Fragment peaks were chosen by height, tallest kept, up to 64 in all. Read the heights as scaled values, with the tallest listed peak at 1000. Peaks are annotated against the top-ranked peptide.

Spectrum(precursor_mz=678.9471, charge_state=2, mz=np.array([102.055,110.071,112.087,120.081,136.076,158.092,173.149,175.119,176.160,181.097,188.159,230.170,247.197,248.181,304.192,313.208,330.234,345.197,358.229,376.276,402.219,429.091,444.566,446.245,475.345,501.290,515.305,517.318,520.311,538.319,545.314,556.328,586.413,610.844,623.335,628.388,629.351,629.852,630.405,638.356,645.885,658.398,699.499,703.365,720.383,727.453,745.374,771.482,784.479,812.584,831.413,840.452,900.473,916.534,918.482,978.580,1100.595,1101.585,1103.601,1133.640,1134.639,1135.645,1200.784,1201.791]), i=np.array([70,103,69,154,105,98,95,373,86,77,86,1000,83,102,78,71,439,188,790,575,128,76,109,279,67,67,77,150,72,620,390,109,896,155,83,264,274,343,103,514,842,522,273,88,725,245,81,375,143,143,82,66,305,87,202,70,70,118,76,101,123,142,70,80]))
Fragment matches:
* 230.170 = tag ion
* 586.413 = y3
* 376.276 = y1
* 658.398 = b4
* 545.314 = b3
* 771.482 = b5
* 446.245 = b2
* 699.499 = y4
* 345.197 = b1
* 517.318 = a3
* 812.584 = y5
* 630.405 = a4
Top candidate: [+229.1629]-DTVILPIK[+229.1629] (99%)
Formula: C58[13C]8H115N11[15N]2O16
Precursor error: +0.2 ppm
Organism: Rattus norvegicus
Residues whose order the peaks leave open: P6-I7

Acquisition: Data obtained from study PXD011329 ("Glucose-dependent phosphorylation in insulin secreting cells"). The sample was obtained from Rattus norvegicus. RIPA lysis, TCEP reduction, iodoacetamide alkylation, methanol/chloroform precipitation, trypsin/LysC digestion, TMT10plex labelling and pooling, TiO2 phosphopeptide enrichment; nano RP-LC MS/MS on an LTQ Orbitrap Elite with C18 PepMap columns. Experimental condition: strain: INS-1E; material: cell lysate; medium: Krebs-Ringer bicarbonate HEPES buffer; multiplexed conditions: high glucose 16.7 mM and low glucose 2.5 mM at 5, 30 and 60 min. Digestion of the proteins employed trypsin. Run on LTQ Orbitrap Elite.